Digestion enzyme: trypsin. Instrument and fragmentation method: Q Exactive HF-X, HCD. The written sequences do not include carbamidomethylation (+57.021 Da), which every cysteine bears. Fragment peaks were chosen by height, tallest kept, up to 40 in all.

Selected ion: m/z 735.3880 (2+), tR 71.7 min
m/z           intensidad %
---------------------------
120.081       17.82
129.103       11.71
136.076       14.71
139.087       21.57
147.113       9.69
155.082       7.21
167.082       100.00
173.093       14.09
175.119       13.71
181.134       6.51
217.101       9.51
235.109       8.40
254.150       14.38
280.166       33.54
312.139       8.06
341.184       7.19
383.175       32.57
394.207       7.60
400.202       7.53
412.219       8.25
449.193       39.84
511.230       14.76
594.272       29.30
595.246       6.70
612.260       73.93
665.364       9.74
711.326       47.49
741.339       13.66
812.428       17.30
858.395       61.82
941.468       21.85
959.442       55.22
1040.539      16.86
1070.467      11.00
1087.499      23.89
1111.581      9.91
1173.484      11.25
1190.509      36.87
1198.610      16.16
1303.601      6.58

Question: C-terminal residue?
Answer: K, lysine.

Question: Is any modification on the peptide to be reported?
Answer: No.

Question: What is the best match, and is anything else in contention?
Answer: ATVSAVEFGNFSLK (firm, 99%)

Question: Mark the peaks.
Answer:
959.442,b10-NH3
941.468,y8
120.081,imm. F
812.428,y7
1040.539,y9
1198.610,y11
254.150,b3-H2O
173.093,b2
129.103,y1-H2O
1111.581,y10
665.364,y6
147.113,y1
412.219,b5-H2O
155.082,b2-H2O
341.184,b4-H2O